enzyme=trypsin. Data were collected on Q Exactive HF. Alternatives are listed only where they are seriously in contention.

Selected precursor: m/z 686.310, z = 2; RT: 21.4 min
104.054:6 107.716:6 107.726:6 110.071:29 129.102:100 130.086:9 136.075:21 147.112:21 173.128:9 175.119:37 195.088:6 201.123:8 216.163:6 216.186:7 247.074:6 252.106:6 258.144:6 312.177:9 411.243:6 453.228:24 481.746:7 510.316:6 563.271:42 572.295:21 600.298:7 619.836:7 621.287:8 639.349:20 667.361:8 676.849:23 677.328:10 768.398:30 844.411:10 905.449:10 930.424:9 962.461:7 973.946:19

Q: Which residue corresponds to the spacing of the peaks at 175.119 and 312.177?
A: Gap 137.058: histidine (H), residue mass 137.059.

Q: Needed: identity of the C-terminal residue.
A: Arginine [R].

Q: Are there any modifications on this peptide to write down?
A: No, none to report.

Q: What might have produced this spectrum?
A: MDYGHEEVVHR (0.99)

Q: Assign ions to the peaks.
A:
y1 +R: 175.119
y2 +H: 312.177
y3 +V: 411.243
y4 +V: 510.316
y5 +E: 639.349
y6 +E: 768.398
y7 +H: 905.449
y7²⁺: 453.228
y8²⁺ +G: 481.746
y9²⁺ +Y: 563.271
b2 +MD: 247.074
internal-GH: 195.088
Imm-M: 104.054
Imm-H: 110.071
Imm-Y: 136.075

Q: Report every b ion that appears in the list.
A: b2.

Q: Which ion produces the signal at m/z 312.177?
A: Peak m/z 312.177 -> y2: the last 2 residues (HR), charge 1+.

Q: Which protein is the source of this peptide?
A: glutamate synthase (NADH) (A0A7M7QRP9), residues 1915 to 1925; number of other genes with the same peptide: 2.